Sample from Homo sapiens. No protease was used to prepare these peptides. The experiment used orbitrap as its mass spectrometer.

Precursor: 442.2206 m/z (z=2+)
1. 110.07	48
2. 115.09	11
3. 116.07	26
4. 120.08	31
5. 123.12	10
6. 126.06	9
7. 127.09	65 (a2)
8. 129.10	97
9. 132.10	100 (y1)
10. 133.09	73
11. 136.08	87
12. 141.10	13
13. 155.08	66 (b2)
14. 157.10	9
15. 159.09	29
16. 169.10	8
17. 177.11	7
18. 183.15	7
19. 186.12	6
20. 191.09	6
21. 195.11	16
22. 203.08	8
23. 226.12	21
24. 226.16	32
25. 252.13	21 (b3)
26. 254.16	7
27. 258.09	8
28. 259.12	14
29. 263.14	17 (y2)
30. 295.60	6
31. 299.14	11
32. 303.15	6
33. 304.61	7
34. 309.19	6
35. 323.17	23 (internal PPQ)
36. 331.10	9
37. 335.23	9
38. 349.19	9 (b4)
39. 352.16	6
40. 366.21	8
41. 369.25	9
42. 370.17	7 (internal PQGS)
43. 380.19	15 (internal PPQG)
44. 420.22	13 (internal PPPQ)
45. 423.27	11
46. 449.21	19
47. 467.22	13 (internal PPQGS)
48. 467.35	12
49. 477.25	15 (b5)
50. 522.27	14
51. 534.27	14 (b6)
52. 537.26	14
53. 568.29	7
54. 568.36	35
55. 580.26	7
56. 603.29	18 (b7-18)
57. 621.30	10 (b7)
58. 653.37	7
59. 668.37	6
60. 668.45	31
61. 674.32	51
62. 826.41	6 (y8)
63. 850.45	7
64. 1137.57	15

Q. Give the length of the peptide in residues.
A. Residue count: 9.

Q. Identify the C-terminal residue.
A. Leucine or isoleucine, i.e. L/I.

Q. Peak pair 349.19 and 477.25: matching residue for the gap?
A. The separation is 128.06, consistent with glutamine (Q) at residue mass 128.06.

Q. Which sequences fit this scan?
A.
- GPPPQGSML, 0.99

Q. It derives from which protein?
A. pre-mRNA 3' end processing protein WDR33 (WDR33, Q9C0J8), residues 838 to 846.